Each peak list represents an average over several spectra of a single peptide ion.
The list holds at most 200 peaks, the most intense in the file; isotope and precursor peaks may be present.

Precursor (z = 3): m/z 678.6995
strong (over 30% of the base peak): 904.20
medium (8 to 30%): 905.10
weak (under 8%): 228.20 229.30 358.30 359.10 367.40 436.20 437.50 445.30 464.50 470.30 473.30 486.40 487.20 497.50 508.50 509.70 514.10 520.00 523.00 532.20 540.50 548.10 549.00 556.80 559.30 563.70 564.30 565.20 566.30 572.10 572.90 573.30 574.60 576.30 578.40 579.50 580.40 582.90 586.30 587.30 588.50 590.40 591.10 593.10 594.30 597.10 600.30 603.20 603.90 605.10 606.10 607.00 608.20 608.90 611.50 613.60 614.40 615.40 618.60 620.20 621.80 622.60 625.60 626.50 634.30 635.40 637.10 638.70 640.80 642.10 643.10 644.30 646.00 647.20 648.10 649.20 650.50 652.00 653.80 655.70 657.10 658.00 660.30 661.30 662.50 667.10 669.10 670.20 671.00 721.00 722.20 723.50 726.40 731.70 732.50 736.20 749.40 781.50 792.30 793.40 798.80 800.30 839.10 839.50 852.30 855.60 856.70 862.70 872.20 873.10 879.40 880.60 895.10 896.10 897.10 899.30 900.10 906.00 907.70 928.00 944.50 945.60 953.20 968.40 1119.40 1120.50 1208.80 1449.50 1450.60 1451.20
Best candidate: VKPIRPIGM[Oxidation]FSGYVDNPK (confidence 60%)
Assigned peaks: y16^2 (904.20), y16^3 (603.20)

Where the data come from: Species: Rattus norvegicus. MS/MS fragmentation: CID. Low-resolution MS/MS; allow 0.5 m/z on fragment masses.